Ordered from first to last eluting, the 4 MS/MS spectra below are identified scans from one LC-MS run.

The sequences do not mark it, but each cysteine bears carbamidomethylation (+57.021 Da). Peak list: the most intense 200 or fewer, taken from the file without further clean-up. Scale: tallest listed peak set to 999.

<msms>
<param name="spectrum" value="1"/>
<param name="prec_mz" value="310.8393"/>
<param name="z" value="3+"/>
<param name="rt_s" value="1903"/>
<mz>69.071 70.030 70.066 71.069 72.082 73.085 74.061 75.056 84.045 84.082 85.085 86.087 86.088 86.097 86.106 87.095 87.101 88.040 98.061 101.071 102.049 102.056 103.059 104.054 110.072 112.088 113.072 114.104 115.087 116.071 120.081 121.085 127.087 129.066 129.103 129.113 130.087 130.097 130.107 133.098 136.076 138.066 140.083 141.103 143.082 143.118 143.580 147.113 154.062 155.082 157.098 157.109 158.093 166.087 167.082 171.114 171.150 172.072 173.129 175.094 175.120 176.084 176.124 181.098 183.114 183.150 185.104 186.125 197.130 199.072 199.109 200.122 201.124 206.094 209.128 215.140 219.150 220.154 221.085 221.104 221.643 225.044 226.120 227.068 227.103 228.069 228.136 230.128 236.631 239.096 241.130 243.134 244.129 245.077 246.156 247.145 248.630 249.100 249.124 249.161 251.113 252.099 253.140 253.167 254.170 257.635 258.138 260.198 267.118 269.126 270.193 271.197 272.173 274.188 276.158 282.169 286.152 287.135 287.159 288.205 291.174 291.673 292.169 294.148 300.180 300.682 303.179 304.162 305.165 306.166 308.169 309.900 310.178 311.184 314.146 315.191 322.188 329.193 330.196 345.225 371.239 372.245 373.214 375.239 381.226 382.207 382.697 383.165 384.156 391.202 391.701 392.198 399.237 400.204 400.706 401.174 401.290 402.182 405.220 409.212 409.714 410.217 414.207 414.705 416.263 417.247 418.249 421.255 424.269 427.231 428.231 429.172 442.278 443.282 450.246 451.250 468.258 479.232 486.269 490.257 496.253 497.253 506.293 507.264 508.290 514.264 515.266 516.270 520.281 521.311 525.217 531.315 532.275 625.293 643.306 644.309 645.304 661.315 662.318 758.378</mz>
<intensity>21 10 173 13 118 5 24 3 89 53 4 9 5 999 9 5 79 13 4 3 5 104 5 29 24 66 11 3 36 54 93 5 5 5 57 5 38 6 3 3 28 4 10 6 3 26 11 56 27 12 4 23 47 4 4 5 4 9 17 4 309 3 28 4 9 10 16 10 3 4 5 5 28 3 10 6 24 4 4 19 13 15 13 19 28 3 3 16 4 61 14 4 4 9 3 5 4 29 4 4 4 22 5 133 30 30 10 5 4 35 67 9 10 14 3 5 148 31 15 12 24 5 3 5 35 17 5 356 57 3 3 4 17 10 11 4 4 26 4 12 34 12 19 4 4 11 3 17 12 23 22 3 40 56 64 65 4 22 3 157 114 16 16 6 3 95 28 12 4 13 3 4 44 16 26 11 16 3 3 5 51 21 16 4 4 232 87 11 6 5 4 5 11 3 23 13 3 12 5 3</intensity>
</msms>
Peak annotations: immonium E-H2O = 84.045, immonium L/I = 86.097, immonium L/I M+1 = 87.101, immonium D = 88.040, immonium E = 102.056, immonium E M+1 = 103.059, immonium R-NH3 = 112.088, b2-NH3^2+ = 127.087, immonium R = 129.113, y2-H2O^2+ = 143.580, y1-H2O = 157.109, y1-NH3 = 158.093, y1 = 175.120, y1 M+1 = 176.124, b3^2+ = 200.122, y3^2+ = 209.128, int(LE-CO) = 215.140, int(ED-H2O) = 227.068, int(ED-H2O) M+1 = 228.069, int(LE) = 243.134, int(ED) = 245.077, b4-H2O^2+ = 248.630, b4-NH3^2+ = 249.124, b2-NH3 = 253.167, b2-NH3 M+1 = 254.170, b4^2+ = 257.635, b4^2+ M+1 = 258.138, b2 = 270.193, b2 M+1 = 271.197, y2-H2O = 286.152, y2-NH3 = 287.135, y2 = 304.162, y2 M+1 = 305.165, y2 M+2 = 306.166, a3 = 371.239, a3 M+1 = 372.245, b3-H2O = 381.226, b3-NH3 = 382.207, b3 = 399.237, y6-H2O^2+ = 400.204, y6^2+ = 409.212, y6^2+ M+1 = 409.714, y6^2+ M+2 = 410.217, y3 = 417.247, y3 M+1 = 418.249, a4 = 486.269, b4-H2O = 496.253, b4-H2O M+1 = 497.253, b4 = 514.264, b4 M+1 = 515.266, b4 M+2 = 516.270, y4 = 532.275, y5-H2O = 643.306, y5-H2O M+1 = 644.309, y5 = 661.315, y5 M+1 = 662.318
Putative IDs:
* LREDLER 0.99
Observed mass: 929.496 Da

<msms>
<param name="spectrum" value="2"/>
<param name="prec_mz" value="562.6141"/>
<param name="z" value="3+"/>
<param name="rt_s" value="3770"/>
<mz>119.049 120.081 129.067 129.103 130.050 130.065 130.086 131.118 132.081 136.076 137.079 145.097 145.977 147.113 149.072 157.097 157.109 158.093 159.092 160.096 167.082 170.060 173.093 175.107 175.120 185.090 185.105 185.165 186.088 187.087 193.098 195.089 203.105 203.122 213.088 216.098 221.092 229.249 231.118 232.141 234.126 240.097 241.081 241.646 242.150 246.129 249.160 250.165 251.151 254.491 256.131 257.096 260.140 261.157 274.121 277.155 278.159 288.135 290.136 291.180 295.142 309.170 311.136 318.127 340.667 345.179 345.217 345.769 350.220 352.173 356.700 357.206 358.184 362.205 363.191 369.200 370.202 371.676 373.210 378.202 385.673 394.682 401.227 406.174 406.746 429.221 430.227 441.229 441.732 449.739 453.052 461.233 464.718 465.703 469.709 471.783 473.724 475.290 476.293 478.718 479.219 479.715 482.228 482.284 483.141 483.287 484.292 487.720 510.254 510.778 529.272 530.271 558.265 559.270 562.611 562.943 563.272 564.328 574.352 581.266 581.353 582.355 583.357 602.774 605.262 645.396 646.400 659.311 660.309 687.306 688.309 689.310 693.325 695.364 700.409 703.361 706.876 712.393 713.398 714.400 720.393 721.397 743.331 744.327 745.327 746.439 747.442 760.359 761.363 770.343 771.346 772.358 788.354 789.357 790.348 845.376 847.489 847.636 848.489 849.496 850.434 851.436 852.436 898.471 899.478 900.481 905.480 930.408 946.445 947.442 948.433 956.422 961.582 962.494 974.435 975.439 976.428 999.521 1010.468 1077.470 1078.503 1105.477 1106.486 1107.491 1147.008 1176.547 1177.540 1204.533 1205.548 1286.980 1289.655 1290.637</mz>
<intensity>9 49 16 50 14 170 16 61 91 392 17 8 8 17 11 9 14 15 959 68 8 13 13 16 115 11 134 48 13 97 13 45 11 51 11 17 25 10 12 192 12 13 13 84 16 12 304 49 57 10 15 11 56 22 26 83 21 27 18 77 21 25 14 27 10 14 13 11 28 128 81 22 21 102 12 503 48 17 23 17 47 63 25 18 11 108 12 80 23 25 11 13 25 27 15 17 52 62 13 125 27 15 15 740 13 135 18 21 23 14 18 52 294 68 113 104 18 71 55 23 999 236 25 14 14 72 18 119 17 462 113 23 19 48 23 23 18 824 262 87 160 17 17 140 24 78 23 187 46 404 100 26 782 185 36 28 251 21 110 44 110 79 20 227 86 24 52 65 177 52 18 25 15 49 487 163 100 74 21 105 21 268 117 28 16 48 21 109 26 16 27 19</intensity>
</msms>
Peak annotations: y1-H2O = 157.109, y1-NH3 = 158.093, immonium W = 159.092, immonium W M+1 = 160.096, y1 = 175.120, y3^2+ = 185.105, int(HG) = 195.089, int(MV-CO) = 203.122, int(MV) = 231.118, y2 = 232.141, y4^2+ = 241.646, y4^2+ M+1 = 242.150, int(IH) = 251.151, int(TW-CO) = 260.140, int(TW) = 288.135, y5^2+ = 291.180, int(WM) = 318.127, int(VIH) = 350.220, y3-NH3 = 352.173, y6^2+ = 356.700, y6^2+ M+1 = 357.206, b3 = 358.184, y3 = 369.200, y3 M+1 = 370.202, b7-H2O^2+ = 385.673, b7^2+ = 394.682, a4 = 401.227, b4 = 429.221, b4 M+1 = 430.227, y7-NH3^2+ = 441.229, y7-NH3^2+ M+1 = 441.732, y7^2+ = 449.739, b8-H2O^2+ = 478.718, b8-H2O^2+ M+1 = 479.219, y4 = 482.284, y4 M+1 = 483.287, y4 M+2 = 484.292, b8^2+ = 487.720, a5 = 530.271, b5 = 558.265, b5 M+1 = 559.270, precursor^3+ = 562.611, precursor^3+ M+1 = 562.943, precursor^3+ M+2 = 563.272, y5-NH3 = 564.328, y5 = 581.353, y5 M+1 = 582.355, y5 M+2 = 583.357, b10^2+ = 602.774, a6 = 659.311, a6 M+1 = 660.309, b6 = 687.306, b6 M+1 = 688.309, b6 M+2 = 689.310, y6-NH3 = 695.364, y6 = 712.393, y6 M+1 = 713.398, y6 M+2 = 714.400, a7 = 760.359, a7 M+1 = 761.363, b7-H2O = 770.343, b7-H2O M+1 = 771.346, b7 = 788.354, b7 M+1 = 789.357, y7 = 898.471, y7 M+1 = 899.478, y7 M+2 = 900.481, a8 = 946.445, a8 M+1 = 947.442, b8-H2O = 956.422, b8 = 974.435, b8 M+1 = 975.439, y8 = 999.521, b9 = 1105.477, b9 M+1 = 1106.486, b9 M+2 = 1107.491, a10 = 1176.547, b10 = 1204.533
Putative IDs:
* RNSAEETWMVIHGR 0.99
Observed mass: 1684.820 Da
Further peaks fit a co-eluting peptide: YGGQPLFSEK, 2+, precursor 563.29. Ions: y1 = 147.113, b2 = 221.092, y3 = 363.191, b4 = 406.174, y4 = 510.254, y6 = 720.393, y8 = 905.480, y9 = 962.494

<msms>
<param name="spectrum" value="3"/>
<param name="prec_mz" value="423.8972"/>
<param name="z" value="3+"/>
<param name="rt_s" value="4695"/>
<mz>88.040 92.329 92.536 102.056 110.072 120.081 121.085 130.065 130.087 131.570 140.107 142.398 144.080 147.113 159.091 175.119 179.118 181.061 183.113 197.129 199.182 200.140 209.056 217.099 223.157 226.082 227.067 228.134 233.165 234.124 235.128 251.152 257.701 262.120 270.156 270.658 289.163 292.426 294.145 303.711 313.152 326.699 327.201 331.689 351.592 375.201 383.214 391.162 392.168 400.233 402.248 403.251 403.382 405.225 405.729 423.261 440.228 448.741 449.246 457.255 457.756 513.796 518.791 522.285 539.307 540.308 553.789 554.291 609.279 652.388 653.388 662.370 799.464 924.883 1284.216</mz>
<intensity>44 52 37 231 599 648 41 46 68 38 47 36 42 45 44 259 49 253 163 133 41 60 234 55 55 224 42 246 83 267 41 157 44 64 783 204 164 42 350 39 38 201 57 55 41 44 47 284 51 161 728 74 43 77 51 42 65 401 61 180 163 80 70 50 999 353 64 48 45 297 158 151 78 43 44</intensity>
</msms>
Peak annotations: a1 = 102.056, immonium H = 110.072, immonium F = 120.081, immonium F M+1 = 121.085, y1 = 175.119, int(NL-CO) = 200.140, int(LH-CO) = 223.157, b2-H2O = 226.082, b2-NH3 = 227.067, int(NL) = 228.134, int(NF-CO) = 234.124, int(NF-CO) M+1 = 235.128, int(LH) = 251.152, int(NF) = 262.120, y4^2+ = 270.156, y4^2+ M+1 = 270.658, y2 = 289.163, y5^2+ = 326.699, y5^2+ M+1 = 327.201, int(LNF) = 375.201, y6^2+ = 400.233, y3 = 402.248, y3 M+1 = 403.251, y7-NH3^2+ = 448.741, y7-NH3^2+ M+1 = 449.246, y7^2+ = 457.255, y7^2+ M+1 = 457.756, y8^2+ = 513.796, y4-NH3 = 522.285, y4 = 539.307, y4 M+1 = 540.308, y5 = 652.388, y5 M+1 = 653.388, y6 = 799.464
Putative IDs:
* ENLNFLHLNR 0.99
Observed mass: 1268.670 Da

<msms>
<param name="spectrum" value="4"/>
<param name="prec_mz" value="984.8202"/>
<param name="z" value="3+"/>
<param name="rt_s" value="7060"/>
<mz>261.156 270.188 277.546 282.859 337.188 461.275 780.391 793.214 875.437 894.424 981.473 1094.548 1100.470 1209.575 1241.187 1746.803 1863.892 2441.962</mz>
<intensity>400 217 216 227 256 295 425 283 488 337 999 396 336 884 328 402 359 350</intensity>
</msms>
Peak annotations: y2 = 261.156, y4 = 461.275, y7 = 780.391, y17^2+ = 875.437, y8 = 894.424, y9 = 981.473, y10 = 1094.548, y11 = 1209.575
Putative IDs:
* LATAAEQTCSGLPGLSSVDISNFGDSINK 0.90
Observed mass: 2951.439 Da

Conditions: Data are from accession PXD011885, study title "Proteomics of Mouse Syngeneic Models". Source species: Mus musculus. Protein digestion was performed with trypsin. Measured on Q Exactive (HCD).